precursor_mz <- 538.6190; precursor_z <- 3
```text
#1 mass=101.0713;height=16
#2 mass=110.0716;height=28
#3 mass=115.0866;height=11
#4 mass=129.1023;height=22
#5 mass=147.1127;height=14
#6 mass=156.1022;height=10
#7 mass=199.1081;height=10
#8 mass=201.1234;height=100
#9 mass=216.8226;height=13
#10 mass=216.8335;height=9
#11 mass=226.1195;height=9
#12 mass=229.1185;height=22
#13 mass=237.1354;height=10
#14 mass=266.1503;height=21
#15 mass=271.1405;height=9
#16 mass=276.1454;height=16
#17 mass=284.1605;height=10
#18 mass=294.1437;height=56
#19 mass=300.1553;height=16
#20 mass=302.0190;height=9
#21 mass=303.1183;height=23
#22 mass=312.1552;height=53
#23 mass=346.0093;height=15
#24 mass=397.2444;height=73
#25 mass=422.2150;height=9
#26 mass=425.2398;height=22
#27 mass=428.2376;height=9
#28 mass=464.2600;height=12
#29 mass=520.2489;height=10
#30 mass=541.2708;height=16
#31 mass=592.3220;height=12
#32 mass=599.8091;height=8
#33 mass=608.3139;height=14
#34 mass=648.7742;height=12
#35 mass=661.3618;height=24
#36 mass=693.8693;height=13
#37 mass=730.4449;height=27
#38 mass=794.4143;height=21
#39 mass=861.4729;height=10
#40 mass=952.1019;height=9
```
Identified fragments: 147.1127 = y1, 541.2708 = y5, 271.1405 = y5++, 794.4143 = y8, 608.3139 = y12++, 229.1185 = b2, 300.1553 = b3, 129.1023 = y1-H2O, 201.1234 = a2, 422.2150 = internal HGVQ, 520.2489 = internal PGVHE, 101.0713 = imm(Q), 110.0716 = imm(H)
Call: DIAVHGVQPGVHEAGK
Estimated confidence: fairly confident, 90%
PTMs: none; Calculated monoisotopic mass: 1612.8322 Da; Matched intensity: 37%; Bonds covered: 6 of 15; From protein: Suprabasin (SBSN, Q6UWP8); Termini: one end was not made by the enzyme; Order not fixed by the main ion series: D1-I2, H5-Q8, P9-V11, H12-G15

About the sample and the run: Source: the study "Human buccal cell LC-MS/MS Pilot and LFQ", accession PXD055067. The sample was taken from Homo sapiens. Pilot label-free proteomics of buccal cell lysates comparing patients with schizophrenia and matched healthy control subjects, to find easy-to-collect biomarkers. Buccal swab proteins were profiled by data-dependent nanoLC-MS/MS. Conditions of this sample: material: buccal epithelial cells; clinical group: healthy control. The digestion used trypsin. Note that the data were acquired on Q Exactive HF-X with HCD fragmentation.